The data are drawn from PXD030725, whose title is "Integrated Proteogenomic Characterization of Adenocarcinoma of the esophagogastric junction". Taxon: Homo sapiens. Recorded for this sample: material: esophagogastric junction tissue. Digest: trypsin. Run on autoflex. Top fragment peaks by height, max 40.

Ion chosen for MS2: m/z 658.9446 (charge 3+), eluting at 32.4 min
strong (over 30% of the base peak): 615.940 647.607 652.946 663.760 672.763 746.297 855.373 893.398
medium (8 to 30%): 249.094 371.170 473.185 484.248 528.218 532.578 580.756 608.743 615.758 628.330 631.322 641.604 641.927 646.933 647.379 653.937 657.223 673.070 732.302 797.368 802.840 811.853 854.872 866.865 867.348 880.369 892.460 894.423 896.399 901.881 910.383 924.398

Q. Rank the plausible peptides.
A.
1. EHDYRDEHFDFIQSH - 99%

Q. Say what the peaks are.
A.
371.17  y3
484.25  y4
631.32  y5
893.40  y7
797.37  y12²⁺
854.87  y13²⁺
473.19  b7²⁺
672.76  b10²⁺
746.30  b11²⁺
802.84  b12²⁺
866.87  b13²⁺
910.38  b14²⁺
249.09  b2-H2O
663.76  b10-H2O²⁺
901.88  b14-NH3²⁺
652.95  precursor-H2O³⁺

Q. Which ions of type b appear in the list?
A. b7, b10, b11, b12, b13 and b14.

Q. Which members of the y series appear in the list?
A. y3, y4, y5, y7, y12 and y13.

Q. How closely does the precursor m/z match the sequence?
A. Calculated m/z 658.9504 implies an error of -8.7 ppm.

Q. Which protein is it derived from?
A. Cytoplasmic dynein 1 light intermediate chain 1 (DYNC1LI1, Q9Y6G9), residues 256 to 270.